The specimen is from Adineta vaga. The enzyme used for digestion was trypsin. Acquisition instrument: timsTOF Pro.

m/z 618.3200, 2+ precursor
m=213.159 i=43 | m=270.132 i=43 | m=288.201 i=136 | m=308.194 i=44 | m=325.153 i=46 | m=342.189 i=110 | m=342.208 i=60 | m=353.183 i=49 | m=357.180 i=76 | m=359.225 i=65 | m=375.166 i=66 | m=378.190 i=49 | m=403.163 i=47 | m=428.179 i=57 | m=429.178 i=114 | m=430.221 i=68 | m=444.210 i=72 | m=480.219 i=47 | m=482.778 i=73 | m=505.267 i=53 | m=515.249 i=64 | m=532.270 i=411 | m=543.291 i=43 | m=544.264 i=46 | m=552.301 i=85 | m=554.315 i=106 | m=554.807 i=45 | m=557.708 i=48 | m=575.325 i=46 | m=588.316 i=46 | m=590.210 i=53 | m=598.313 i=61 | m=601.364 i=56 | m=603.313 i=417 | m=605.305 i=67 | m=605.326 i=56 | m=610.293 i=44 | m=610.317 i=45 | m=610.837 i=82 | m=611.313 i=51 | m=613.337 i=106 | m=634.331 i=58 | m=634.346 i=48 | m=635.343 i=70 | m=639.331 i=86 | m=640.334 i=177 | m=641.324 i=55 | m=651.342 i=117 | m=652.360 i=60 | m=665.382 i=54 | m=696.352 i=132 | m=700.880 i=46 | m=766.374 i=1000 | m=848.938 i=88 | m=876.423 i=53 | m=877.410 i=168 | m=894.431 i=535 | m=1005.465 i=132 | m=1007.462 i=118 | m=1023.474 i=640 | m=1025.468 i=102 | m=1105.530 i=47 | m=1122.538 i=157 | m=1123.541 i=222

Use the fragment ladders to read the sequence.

Precursor m/z 618.3200 at 2+ works out to 1234.625 Da neutral mass.

Starting from water plus a proton (19.018), the y series reads from the C-terminus:
y2 288.201: +269.183 = possibly L/I + R (order not shown)
y4 532.270: +244.069 = possibly D + E, or M(+15.99) + P (order not shown)
y5 603.313: +71.043 = A
y6 766.374: +163.061 = Y
y7 894.431: +128.057 = Q
y8 1023.474: +129.043 = E
y9 1122.538: +99.064 = V
From the final y ion to the whole peptide (MH+): 113.09 = L/I

The b ladder begins at 1.007 (a proton) and is read from the N-terminus:
b2 213.159: +212.152 = possibly L/I + V (order not shown)
b3 342.208: +129.049 = E

Result: LVEQYA<244.069><269.183>, incomplete where a mass is shown. L stands for leucine or isoleucine, which have the same mass.

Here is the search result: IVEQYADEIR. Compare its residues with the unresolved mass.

- DE: calculated 244.070, observed 244.069
- IR: calculated 269.185, observed 269.183
Its calculated mass is 1234.619 Da, and the precursor gives 1234.625.

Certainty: 0.99
Fragment annotation: b2 at 213.159; y2 at 288.201; b3 at 342.208; y4-NH3 at 515.249; y4 at 532.270; y5 at 603.313; y6 at 766.374; y7-H2O at 876.423; y7-NH3 at 877.410; y7 at 894.431; y8-H2O at 1005.465; y8 at 1023.474; y9-NH3 at 1105.530; y9 at 1122.538